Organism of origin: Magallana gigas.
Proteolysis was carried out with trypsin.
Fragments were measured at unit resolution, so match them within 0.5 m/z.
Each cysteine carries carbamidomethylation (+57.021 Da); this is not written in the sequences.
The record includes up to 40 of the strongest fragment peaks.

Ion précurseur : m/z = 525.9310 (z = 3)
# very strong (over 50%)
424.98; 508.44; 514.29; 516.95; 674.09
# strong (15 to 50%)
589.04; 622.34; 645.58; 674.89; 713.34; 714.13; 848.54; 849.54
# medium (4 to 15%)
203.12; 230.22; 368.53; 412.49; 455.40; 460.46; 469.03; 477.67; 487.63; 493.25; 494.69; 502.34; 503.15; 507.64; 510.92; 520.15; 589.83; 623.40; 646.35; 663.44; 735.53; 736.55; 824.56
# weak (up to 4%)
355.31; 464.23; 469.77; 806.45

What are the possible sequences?
DNGIRPSTIEQMSK
Conf.: firm
Also possible: none

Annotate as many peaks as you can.
y4 at 493.25 | y5 at 622.34 | y6 at 735.53 | y6^2 at 368.53 | y9^2 at 510.92 | y10^2 at 589.04 | y11^2 at 645.58 | y12^2 at 674.09 | b2 at 230.22 | b9-H2O^2 at 469.03 | prec-H2O^3 at 520.15 | y5 13C at 623.40

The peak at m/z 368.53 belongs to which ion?
Peak m/z 368.53 -> y6^2: the last 6 residues (IEQMSK), charge 2+.

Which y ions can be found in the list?
y4, y5, y6, y9, y10, y11 and y12.